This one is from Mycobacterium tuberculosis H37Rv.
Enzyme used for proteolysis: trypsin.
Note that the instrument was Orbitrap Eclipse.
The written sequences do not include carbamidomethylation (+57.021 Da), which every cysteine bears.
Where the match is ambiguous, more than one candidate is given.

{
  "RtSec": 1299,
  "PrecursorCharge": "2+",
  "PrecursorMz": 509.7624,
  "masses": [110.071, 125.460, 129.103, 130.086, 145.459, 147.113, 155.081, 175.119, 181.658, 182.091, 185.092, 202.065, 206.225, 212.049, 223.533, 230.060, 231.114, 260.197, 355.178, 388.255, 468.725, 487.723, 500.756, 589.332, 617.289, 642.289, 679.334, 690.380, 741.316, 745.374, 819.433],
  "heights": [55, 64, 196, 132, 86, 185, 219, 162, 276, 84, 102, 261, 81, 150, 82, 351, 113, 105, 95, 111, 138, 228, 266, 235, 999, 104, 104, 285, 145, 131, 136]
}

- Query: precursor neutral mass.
  The calculation (m/z − 1.00728) × 2 returns 1017.510 Da.

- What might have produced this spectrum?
  * QAETSNGALK | very high

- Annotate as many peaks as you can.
  y1-18 at 129.10, y1-17 at 130.09, y1 at 147.11, b2-18 at 182.09, y2 at 260.20, y4 at 388.26, precursor-18(2+) at 500.76, y6 at 589.33, y7 at 690.38, b8-18 at 741.32, y8 at 819.43